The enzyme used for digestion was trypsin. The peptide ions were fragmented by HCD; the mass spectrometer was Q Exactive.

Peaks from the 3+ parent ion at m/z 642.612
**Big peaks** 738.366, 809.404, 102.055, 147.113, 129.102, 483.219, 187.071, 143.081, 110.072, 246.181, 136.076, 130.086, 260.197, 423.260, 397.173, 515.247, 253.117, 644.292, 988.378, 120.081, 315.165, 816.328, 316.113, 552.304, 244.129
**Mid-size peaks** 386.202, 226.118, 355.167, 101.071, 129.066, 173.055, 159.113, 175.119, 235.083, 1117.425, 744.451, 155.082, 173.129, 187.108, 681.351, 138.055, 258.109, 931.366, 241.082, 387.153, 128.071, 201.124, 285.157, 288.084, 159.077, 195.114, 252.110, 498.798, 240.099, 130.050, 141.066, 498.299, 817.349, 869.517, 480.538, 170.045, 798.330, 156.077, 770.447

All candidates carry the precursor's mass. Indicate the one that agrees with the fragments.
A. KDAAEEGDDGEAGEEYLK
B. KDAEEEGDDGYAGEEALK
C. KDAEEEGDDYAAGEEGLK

The answer is A, KDAAEEGDDGEAGEEYLK. The b and y ion matches total 16 for A, 4 for B and 5 for C.

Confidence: 99%
Assigned peaks: 738.366 [y6], 809.404 [y7], 102.055 [immonium E], 147.113 [y1], 129.102 [y1-H2O], 187.071 [DA internal], 143.081 [AA internal], 136.076 [immonium Y], 130.086 [y1-NH3], 260.197 [y2], 423.260 [y3], 515.247 [b5], 644.292 [b6], 988.378 [b10], 315.165 [b3], 816.328 [b8], 316.113 [EEG internal], 552.304 [y4], 244.129 [b2], 386.202 [b4], 226.118 [b2-H2O], 101.071 [AG-CO internal], 129.066 [AG internal], 173.055 [GD internal], 1117.425 [b11], 681.351 [y5], 258.109 [DAA internal], 931.366 [b9], 387.153 [DAAE internal], 288.084 [GDD internal], 159.077 [DA-CO internal], 798.330 [b8-H2O]